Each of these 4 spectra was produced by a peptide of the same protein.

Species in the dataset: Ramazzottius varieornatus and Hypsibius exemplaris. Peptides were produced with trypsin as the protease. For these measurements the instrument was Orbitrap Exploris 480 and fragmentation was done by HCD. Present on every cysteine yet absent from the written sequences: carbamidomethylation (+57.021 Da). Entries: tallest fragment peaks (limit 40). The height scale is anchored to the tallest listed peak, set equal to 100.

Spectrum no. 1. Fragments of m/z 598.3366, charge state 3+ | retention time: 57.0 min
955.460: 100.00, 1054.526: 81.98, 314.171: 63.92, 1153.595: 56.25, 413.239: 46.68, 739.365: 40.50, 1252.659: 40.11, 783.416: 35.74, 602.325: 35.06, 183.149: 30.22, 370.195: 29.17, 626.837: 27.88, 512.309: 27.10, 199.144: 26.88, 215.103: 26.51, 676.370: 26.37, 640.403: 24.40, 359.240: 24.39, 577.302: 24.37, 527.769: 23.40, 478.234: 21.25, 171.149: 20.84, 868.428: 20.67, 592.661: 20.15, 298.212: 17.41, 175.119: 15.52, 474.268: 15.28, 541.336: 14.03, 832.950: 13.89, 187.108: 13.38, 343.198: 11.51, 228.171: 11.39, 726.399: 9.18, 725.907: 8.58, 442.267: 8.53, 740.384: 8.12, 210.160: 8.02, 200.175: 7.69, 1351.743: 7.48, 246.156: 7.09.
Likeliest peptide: KVDVVVVVSEHQDIAR [99%]
Identified fragments: 171.149 [int. VV-28], 175.119 [y_1], 187.108 [int. VS], 199.144 [int. VV], 200.175 [a_2], 210.160 [b_2-18], 215.103 [int. VD], 228.171 [b_2], 246.156 [y_2], 298.212 [int. VVV], 314.171 [int. VDV], 343.198 [b_3], 359.240 [y_3], 370.195 [y_6^2], 413.239 [int. VDVV], 442.267 [b_4], 474.268 [y_4], 478.234 [y_8^2], 527.769 [y_9^2], 541.336 [b_5], 577.302 [y_10^2], 592.661 [p-17^3], 602.325 [y_5], 626.837 [y_11^2], 640.403 [b_6], 676.370 [y_12^2], 725.907 [y_13^2], 783.416 [y_14^2], 832.950 [y_15^2], 868.428 [y_7], 955.460 [y_8], 1054.526 [y_9], 1153.595 [y_10], 1252.659 [y_11], 1351.743 [y_12]

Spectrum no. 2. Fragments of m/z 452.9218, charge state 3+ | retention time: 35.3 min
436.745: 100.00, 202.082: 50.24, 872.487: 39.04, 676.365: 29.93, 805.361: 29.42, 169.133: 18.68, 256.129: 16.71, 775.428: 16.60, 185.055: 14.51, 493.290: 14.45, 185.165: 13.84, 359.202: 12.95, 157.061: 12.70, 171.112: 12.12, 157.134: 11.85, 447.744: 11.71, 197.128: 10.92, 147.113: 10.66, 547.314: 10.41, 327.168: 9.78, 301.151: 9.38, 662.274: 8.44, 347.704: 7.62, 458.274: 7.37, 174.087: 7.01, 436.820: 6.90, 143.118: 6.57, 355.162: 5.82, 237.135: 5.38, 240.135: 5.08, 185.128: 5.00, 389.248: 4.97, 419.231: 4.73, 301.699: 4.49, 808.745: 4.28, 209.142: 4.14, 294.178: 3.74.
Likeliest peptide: SNVALPVESANKK [99%]
Identified fragments: 143.118 [int. VA-28], 147.113 [y_1], 157.134 [int. AL-28], 169.133 [int. PV-28], 171.112 [int. VA], 174.087 [a_2], 185.055 [b_2-17], 185.128 [int. AL], 197.128 [int. PV], 202.082 [b_2], 301.151 [b_3], 355.162 [b_4-17], 389.248 [y_3], 436.745 [y_8^2], 493.290 [y_9^2], 547.314 [y_5], 676.365 [y_6], 775.428 [y_7], 872.487 [y_8]

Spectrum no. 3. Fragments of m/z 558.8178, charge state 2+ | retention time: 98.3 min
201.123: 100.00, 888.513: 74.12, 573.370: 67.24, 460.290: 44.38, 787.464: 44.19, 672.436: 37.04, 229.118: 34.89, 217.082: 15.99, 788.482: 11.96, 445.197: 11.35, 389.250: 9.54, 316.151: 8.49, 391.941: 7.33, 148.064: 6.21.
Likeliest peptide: DLTDVIAITR [99%]
Identified fragments: 201.123 [a_2], 217.082 [int. TD], 229.118 [b_2], 316.151 [int. TDV], 389.250 [y_3], 445.197 [b_4], 460.290 [y_4], 573.370 [y_5], 672.436 [y_6], 787.464 [y_7], 888.513 [y_8]

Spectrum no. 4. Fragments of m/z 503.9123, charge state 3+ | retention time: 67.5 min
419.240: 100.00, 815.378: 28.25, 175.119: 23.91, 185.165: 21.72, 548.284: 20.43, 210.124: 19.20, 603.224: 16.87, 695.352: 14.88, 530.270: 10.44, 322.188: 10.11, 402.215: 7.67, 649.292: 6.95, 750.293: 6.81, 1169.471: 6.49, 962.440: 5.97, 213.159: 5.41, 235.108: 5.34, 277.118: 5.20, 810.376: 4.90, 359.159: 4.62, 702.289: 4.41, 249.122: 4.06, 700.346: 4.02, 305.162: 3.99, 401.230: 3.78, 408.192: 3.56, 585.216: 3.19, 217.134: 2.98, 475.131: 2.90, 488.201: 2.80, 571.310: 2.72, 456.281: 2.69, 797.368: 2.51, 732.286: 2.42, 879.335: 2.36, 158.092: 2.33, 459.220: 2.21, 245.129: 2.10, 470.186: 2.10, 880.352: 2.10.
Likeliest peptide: LVKDDEDFEPFR [99%]
Identified fragments: 158.092 [y_1-17], 175.119 [y_1], 185.165 [a_2], 210.124 [y_3^2], 213.159 [b_2], 217.134 [int. PF-28], 245.129 [int. PF], 249.122 [int. FE-28], 277.118 [int. FE], 305.162 [y_2-17], 322.188 [y_2], 359.159 [int. KDD], 401.230 [y_3-18], 402.215 [y_3-17], 408.192 [b_7^2], 419.240 [y_3], 456.281 [b_4], 475.131 [int. DDED], 488.201 [int. KDDE], 530.270 [y_4-18], 548.284 [y_4], 571.310 [b_5], 649.292 [y_10^2], 695.352 [y_5], 700.346 [b_6], 797.368 [b_7-18], 810.376 [y_6], 815.378 [b_7], 962.440 [b_8], 1169.471 [y_9]

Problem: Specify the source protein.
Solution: Vitellogenin domain-containing protein (RvY_01091-1, A0A1D1UL60, Ramazzottius varieornatus).